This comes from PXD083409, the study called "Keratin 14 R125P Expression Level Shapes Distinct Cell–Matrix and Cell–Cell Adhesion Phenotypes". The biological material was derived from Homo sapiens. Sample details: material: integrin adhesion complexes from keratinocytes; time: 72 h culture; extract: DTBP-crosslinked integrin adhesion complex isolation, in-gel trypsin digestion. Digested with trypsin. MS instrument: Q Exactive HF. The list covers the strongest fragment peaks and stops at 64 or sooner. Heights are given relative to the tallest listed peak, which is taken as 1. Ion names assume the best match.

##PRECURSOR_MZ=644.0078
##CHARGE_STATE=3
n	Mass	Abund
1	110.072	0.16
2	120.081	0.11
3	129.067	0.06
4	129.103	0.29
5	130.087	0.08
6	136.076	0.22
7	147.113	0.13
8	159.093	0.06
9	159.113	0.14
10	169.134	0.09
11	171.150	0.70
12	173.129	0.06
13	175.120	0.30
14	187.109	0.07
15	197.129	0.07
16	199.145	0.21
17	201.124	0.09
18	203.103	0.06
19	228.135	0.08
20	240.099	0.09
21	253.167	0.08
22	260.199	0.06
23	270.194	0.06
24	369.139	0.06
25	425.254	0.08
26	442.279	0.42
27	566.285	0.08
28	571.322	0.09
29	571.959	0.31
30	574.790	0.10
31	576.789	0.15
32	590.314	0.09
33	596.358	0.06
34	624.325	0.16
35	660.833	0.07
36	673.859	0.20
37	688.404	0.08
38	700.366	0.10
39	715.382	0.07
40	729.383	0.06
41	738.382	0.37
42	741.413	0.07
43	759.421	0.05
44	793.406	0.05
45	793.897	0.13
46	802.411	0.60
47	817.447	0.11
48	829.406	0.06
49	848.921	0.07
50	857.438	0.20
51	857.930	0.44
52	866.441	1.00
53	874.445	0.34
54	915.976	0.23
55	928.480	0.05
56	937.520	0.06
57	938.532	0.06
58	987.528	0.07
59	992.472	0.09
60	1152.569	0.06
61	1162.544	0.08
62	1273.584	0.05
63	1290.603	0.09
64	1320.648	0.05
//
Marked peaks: 175.120 -> y1, 442.279 -> y4, 571.322 -> y5, 700.366 -> y6, 829.406 -> y7, 992.472 -> y8, 574.790 -> y9++, 624.325 -> y10++, 673.859 -> y11++, 738.382 -> y12++, 802.411 -> y13++, 866.441 -> y14++, 915.976 -> y15++, 199.145 -> b2, 793.406 -> b13++, 270.194 -> y2-H2O, 425.254 -> y4-NH3, 793.897 -> y13-NH3++, 857.438 -> y14-H2O++, 857.930 -> y14-NH3++, 171.150 -> a2, 228.135 -> VQ internal, 136.076 -> imm Y
Best match: VVQQEVVRYEEEPGLR
Certainty: 99%
PTMs: none
Molecular formula: C84H136N24O28
Theoretical neutral mass: 1928.9956 Da
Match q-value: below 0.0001
Protein's organism: Homo sapiens